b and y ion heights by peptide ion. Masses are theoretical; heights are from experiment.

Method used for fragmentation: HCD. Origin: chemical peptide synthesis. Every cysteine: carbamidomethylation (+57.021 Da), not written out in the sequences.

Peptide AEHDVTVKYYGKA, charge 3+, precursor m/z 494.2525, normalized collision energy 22
201.087 32 b_2
218.150 5 y_2
275.171 8 y_3
301.153 10 y_5 2+
338.146 13 b_3
365.200 17 y_6 2+
414.734 6 y_7 2+
438.235 16 y_4
440.730 8 b_8 2+
453.173 14 b_4
514.792 22 y_9 2+
522.261 16 b_9 2+
552.241 10 b_5
572.306 24 y_10 2+
601.298 35 y_5
603.793 6 b_10 2+
632.304 22 b_11 2+
640.835 100 y_11 2+
653.289 16 b_6
696.351 13 b_12 2+
705.357 13 y_12 2+
729.393 10 y_6
752.357 16 b_7
828.461 3 y_7
880.452 3 b_8
929.509 2 y_8

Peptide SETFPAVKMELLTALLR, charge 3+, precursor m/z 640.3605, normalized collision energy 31
175.119 5 y_1
217.082 31 b_2
288.203 2 y_2
318.130 20 b_3
401.287 6 y_3
465.198 1 b_4
472.324 11 y_4
573.372 31 y_5
594.363 8 y_10 2+
643.897 6 y_11 2+
679.415 4 y_12 2+
686.456 17 y_6
727.942 100 y_13 2+
732.356 1 b_7
799.540 10 y_7
801.476 15 y_14 2+
852.000 23 y_15 2+
916.521 2 y_16 2+
928.583 12 y_8
1059.623 17 y_9
1120.534 3 b_10
1187.718 9 y_10
1233.618 3 b_11
1286.786 2 y_11
1454.876 1 y_13

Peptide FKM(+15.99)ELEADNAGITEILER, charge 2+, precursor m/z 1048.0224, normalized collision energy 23
175.119 26 y_1
276.171 21 b_2
417.246 26 y_3
423.206 16 b_3
530.330 16 y_4
665.333 47 b_5
760.420 79 y_6
794.375 58 b_6
865.412 26 b_7
910.441 26 y_16 2+
930.525 63 y_8
980.439 100 b_8
1001.563 53 y_9
1115.605 89 y_10
1165.519 53 b_10
1230.632 47 y_11
1301.670 79 y_12
1335.625 47 b_12
1430.712 26 y_13

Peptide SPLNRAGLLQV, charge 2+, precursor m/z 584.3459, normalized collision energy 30
118.086 9 y_1
185.092 17 b_2
246.145 34 y_2
298.176 8 b_3
348.693 3 b_7 2+
359.229 7 y_3
405.235 20 b_8 2+
461.777 25 b_9 2+
525.806 31 b_10 2+
540.830 6 y_10 2+
568.320 11 b_5
639.357 7 b_6
696.379 11 b_7
756.473 5 y_7
809.463 69 b_8
870.516 17 y_8
922.547 100 b_9
983.600 17 y_9
1050.605 10 b_10

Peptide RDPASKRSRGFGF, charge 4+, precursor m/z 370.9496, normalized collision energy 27
166.086 11 y_1
223.108 3 y_2
272.135 96 b_2
369.188 19 b_3
371.207 10 b_10 3+
371.537 3 y_10 3+
403.888 100 y_11 3+
420.230 3 b_11 3+
439.237 50 b_12 3+
440.225 4 b_4
477.767 4 y_8 2+
521.283 70 y_9 2+
556.802 61 y_10 2+
605.328 1 y_11 2+

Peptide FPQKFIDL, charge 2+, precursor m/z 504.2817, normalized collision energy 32
132.102 28 y_1
245.128 11 b_2
247.129 40 y_2
360.213 2 y_3
373.187 5 b_3
430.747 100 y_7 2+
438.734 5 b_7 2+
501.282 28 b_4
507.281 3 y_4
635.376 19 y_5
648.350 13 b_5
761.434 12 b_6
763.435 17 y_6
860.488 19 y_7
876.461 8 b_7

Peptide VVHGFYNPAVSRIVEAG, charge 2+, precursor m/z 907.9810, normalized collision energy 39
199.144 5 b_2
336.203 53 b_3
393.224 25 b_4
540.293 15 b_5
731.405 21 y_7
808.913 6 y_15 2+
830.473 7 y_8
901.510 12 y_9
998.563 100 y_10
1112.606 37 y_11
1275.669 55 y_12
1422.738 30 y_13
1479.759 75 y_14
1616.818 8 y_15

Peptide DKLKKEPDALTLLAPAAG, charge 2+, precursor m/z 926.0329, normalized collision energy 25
315.166 90 y_4
386.203 22 y_5
499.287 2 y_6
620.351 2 b_11 2+
676.893 10 b_12 2+
733.435 24 b_13 2+
742.446 7 b_6
768.953 100 b_14 2+
817.480 7 b_15 2+
852.998 20 b_16 2+
868.519 5 y_17 2+
888.517 44 b_17 2+
954.525 2 b_8
1109.620 2 y_12
1138.647 2 b_10
1352.778 5 b_12
1465.862 5 b_13
1536.900 12 b_14